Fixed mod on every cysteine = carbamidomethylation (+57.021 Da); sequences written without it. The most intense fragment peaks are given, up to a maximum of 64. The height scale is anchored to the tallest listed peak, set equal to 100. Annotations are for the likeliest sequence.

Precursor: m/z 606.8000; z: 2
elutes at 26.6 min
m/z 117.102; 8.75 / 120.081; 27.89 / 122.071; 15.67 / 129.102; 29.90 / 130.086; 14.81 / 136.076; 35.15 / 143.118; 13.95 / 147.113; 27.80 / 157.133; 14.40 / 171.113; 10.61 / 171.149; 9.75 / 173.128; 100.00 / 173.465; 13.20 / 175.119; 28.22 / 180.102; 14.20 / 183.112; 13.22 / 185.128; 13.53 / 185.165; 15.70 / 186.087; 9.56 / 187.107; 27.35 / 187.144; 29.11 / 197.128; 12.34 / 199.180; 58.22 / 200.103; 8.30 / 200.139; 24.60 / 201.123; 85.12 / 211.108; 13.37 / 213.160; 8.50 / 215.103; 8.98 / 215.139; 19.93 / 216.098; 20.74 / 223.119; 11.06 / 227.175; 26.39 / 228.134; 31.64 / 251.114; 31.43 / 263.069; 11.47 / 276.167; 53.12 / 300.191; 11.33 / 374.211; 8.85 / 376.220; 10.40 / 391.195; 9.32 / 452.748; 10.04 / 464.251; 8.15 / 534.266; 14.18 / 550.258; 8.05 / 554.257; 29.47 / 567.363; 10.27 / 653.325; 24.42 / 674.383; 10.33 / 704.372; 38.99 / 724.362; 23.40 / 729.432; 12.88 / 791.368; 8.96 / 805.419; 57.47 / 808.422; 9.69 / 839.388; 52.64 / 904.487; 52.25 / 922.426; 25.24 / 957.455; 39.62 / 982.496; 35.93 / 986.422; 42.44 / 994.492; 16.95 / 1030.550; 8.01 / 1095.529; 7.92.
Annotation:
136.076 → Imm-Y
175.119 → y1
199.180 → a2
227.175 → b2
276.167 → y2
374.211 → b3
391.195 → y3
550.258 → y9++
554.257 → y4
653.325 → y5
724.362 → y6
839.388 → y7
922.426 → y8-CH4SO
986.422 → y8
Best candidate: ILM(ox)DAVYDTR, 0.99
PTMs: oxidation on M3 | Elemental formula: C52H85N13O18S | Calculated monoisotopic mass: 1211.5856 Da | Error: -0.1 ppm | Cleavages seen: 9 of 9 | Order taken from the database: none

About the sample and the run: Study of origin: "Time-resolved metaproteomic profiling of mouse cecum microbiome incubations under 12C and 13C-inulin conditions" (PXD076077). Digestion protease: trypsin. The instrument was Orbitrap Fusion, and the fragmentation method was HCD.